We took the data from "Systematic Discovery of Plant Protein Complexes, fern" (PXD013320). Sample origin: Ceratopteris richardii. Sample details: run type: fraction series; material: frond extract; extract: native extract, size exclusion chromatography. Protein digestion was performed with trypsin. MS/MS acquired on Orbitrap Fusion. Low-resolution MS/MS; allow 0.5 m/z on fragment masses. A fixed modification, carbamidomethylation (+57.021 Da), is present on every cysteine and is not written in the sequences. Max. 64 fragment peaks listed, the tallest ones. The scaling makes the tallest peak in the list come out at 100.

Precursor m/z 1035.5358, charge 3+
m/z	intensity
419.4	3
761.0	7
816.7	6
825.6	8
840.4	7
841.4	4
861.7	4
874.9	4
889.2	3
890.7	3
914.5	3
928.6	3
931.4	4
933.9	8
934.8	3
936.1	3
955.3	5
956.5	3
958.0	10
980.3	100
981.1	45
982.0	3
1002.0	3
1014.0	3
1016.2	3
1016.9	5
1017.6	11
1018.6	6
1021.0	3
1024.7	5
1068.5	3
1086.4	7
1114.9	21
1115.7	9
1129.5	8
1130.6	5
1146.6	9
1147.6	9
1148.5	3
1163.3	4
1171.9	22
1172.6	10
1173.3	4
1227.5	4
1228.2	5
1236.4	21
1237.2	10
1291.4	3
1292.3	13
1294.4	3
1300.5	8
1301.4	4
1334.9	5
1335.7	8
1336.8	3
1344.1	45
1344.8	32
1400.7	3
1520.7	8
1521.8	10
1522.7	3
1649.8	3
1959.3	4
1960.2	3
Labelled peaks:
980.3 y17^2+
1344.1 y24^2+
1171.9 y21^2+
1114.9 y20^2+
1236.4 y22^2+
1146.6 b11
1300.5 y23^2+
1520.7 y13
825.6 y14^2+
1129.5 b11-17
840.4 y7
761.0 y13^2+
1086.4 y19^2+
955.3 y8
1130.6 b11-17 13C
841.4 y7 13C
874.9 y15^2+
931.4 y16^2+
956.5 y8 13C
1291.4 y23-18^2+
1068.5 y9
419.4 b4
1649.8 y14
Top hit: YAAISQENGLVPIVEPEILLDGEHNIDR (0.99)
Modified residues: none
Molecular formula: C137H218N36O46
Share of listed intensity explained: 52%
Bond coverage: 14 of 27
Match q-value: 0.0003
Measured neutral mass: 3103.586 Da
Residues the ladder does not order: Y1-I4, L10-V11, P16-L19, G22-R28